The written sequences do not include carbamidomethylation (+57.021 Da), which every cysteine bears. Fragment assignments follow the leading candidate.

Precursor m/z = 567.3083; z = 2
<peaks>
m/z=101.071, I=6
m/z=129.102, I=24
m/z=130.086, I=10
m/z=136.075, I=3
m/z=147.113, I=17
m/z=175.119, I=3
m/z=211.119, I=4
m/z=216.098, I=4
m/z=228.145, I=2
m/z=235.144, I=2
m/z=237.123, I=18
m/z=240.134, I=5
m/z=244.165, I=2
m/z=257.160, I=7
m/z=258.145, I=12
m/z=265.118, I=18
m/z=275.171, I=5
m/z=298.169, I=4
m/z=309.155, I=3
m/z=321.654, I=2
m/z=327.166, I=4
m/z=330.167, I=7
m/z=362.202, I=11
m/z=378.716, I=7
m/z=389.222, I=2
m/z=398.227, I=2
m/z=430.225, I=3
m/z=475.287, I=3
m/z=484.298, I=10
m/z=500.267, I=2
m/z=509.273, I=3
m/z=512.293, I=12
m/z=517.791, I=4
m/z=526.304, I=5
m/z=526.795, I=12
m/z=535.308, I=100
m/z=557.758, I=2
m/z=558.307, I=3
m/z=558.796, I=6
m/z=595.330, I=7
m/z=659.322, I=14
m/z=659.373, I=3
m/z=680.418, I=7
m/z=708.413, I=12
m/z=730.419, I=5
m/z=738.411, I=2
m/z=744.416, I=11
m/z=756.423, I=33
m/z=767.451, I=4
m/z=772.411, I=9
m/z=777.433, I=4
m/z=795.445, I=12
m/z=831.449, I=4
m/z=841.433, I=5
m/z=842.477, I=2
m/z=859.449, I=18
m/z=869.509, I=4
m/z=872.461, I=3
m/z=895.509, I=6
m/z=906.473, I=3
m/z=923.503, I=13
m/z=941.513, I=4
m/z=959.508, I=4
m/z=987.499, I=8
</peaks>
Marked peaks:
147.113  y1
275.171  y2
362.202  y3
475.287  y4
906.473  y8
228.145  b2
512.293  b5
659.322  b6
330.167  b6++
772.411  b7
859.449  b8
430.225  b8++
987.499  b9
129.102  y1-H2O
130.086  y1-NH3
257.160  y2-H2O
258.145  y2-NH3
842.477  y8-CH4SO
211.119  b2-NH3
595.330  b6-CH4SO
321.654  b6-NH3++
708.413  b7-CH4SO
795.445  b8-CH4SO
841.433  b8-H2O
923.503  b9-CH4SO
484.298  a5
744.416  a7
831.449  a8
959.508  a9
535.308  prec-CH4SO++
558.307  prec-H2O++
558.796  prec-NH3++
101.071  imm. Q
Match: ARGNIM(ox)LSQK - 99%
Modified residues: oxidation on M6
Chemical formula: C46H84N16O15S
Calculated mass: 1132.6023 Da
Backbone bonds with an ion: 6 of 9
From protein: Peroxisomal multifunctional enzyme type 2 (HSD17B4, P51659)
Precursor neutral mass: 1132.602 Da
Order taken from the database: A1-R2, G3-I5

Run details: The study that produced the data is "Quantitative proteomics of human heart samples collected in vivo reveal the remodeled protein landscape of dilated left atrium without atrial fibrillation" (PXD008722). Derived from Homo sapiens. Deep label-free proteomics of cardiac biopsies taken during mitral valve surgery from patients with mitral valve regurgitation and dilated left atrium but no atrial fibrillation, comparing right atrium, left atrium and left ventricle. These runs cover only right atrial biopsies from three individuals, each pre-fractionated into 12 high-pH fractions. The sample: material: right atrium biopsy; clinical group: mitral valve regurgitation; fraction: 1. Proteolysis: trypsin. Instrument: Q Exactive, HCD.